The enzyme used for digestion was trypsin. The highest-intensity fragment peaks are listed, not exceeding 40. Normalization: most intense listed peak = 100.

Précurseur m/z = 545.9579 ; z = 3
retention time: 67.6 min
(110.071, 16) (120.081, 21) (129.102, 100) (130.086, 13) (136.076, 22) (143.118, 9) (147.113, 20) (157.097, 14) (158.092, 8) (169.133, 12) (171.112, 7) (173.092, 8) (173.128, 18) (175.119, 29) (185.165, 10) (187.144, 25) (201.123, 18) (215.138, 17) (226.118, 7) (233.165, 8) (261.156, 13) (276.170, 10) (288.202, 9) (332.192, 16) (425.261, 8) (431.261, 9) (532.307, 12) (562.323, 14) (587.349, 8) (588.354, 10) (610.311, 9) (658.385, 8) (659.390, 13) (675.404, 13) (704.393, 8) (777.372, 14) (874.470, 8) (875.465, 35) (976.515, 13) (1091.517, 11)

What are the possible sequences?
GVIFKEEEATTVANK
Reliability: 99%
Other contenders: none

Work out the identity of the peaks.
y1 147.113, y2 261.156, y3 332.192, y4 431.261, y5 532.307, y7 704.393, y10 1091.517, y11++ 610.311, b2 157.097, y1-NH3 130.086, a2 129.102, Imm-F 120.081

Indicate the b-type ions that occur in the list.
b2.